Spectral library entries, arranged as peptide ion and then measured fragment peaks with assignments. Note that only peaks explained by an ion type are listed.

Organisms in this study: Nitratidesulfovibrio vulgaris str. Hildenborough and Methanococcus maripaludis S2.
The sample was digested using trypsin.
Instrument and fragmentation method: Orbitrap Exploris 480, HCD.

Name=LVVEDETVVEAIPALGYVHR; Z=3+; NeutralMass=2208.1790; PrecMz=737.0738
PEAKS
102.056;6 (immonium E)
110.072;4 (immonium H)
136.076;6 (immonium Y)
141.103;4 (internal PA-CO)
143.118;3 (internal LG-CO)
169.098;6 (internal PA)
171.113;3 (internal LG)
175.119;7 (y1)
185.166;26 (a2)
201.124;4 (internal TV)
213.161;19 (b2)
229.119;8 (internal VE)
300.156;3 (internal VEA)
312.230;4 (b3)
456.758;25 (y8++)
631.334;16 (y5)
727.394;3 (y6-NH3)
744.422;10 (y6)
768.381;5 (b7-H2O)
786.392;5 (b7)
815.456;8 (y7)
867.458;9 (b8-H2O)
885.461;10 (b8)
895.490;4 (y8-NH3)
912.510;100 (y8)
984.530;5 (b9)
1025.597;7 (y9)
1096.631;9 (y10)
1113.579;3 (b10)
1225.672;10 (y11)
1324.741;7 (y12)
END
Probability: 99%

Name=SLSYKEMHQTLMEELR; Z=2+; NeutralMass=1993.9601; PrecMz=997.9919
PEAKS
136.076;16 (immonium Y)
173.129;21 (a2)
175.120;28 (y1)
201.124;23 (b2)
270.146;20 (b3-H2O)
288.157;31 (b3)
288.204;44 (y2)
292.167;19 (internal YK)
379.200;8 (internal SYK)
417.247;20 (y3)
423.227;6 (a4)
433.210;23 (b4-H2O)
451.223;7 (b4)
508.243;5 (internal SYKE)
546.291;17 (y4)
579.313;14 (b5)
677.331;25 (y5)
680.361;5 (a6)
690.349;18 (b6-H2O)
708.359;51 (b6)
708.834;4 (y11++)
772.885;36 (y12++)
790.414;20 (y6)
839.400;32 (b7)
854.415;33 (y13++)
888.933;6 (y14-H2O++)
889.426;11 (y14-NH3++)
891.465;53 (y7)
897.935;52 (y14++)
948.465;14 (a8)
954.479;4 (y15++)
976.459;38 (b8)
988.988;42 (prec-H2O++)
989.485;78 (prec-NH3++)
1001.514;5 (y8-H2O)
1002.498;8 (y8-NH3)
1019.523;71 (y8)
1104.518;22 (b9)
1156.582;100 (y9)
1205.568;8 (b10)
1287.623;68 (y10)
1318.645;9 (b11)
1399.640;5 (y11-NH3)
1416.669;73 (y11)
1449.688;5 (b12)
1544.762;19 (y12)
END
Probability: 99%

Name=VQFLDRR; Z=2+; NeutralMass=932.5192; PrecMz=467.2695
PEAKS
112.087;15 (immonium R-NH3)
120.081;8 (immonium F)
175.120;70 (y1)
200.140;8 (a2)
211.109;27 (b2-NH3)
228.135;88 (b2)
313.210;19 (y2-H2O)
314.196;14 (y2-NH3)
331.222;100 (y2)
353.707;23 (y5++)
375.204;29 (b3)
376.190;11 (internal FLD)
408.726;15 (y6-H2O++)
409.224;19 (y6-NH3++)
417.735;63 (y6++)
429.220;16 (y3-NH3)
446.253;10 (y3)
458.264;7 (prec-H2O++)
458.759;9 (prec-NH3++)
504.247;6 (internal QFLD)
541.324;8 (y4-H2O)
542.305;20 (y4-NH3)
559.336;7 (y4)
603.317;19 (b5)
688.391;19 (y5-H2O)
689.378;90 (y5-NH3)
706.406;32 (y5)
731.426;6 (a6)
759.425;13 (b6)
817.439;21 (y6-NH3)
END
Probability: 99%

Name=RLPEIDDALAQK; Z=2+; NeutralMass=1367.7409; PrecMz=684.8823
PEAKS
101.072;24 (immonium Q)
102.056;4 (immonium E)
129.103;51 (y1-H2O)
130.087;20 (y1-NH3)
147.114;46 (y1)
157.135;6 (internal AL-CO)
185.129;11 (internal AL)
200.105;10 (internal AQ)
257.163;23 (y2-H2O)
258.146;40 (y2-NH3)
270.194;9 (b2)
275.173;25 (y2)
329.184;5 (y3-NH3)
346.211;38 (y3)
420.218;8 (b7++)
455.737;25 (b8++)
459.297;10 (y4)
496.289;11 (b4)
512.280;15 (b9++)
530.332;27 (y5)
547.799;9 (b10++)
609.377;7 (b5)
628.329;4 (y6-NH3)
645.357;14 (y6)
676.368;61 (prec-NH3++)
724.403;27 (b6)
760.392;6 (y7)
839.430;69 (b7)
910.468;92 (b8)
995.557;27 (a9)
1023.553;75 (b9)
1066.598;27 (a10)
1094.589;100 (b10)
1099.570;11 (y10)
1194.645;10 (y11-H2O)
1212.651;6 (y11)
1222.649;48 (b11)
END
Probability: 99%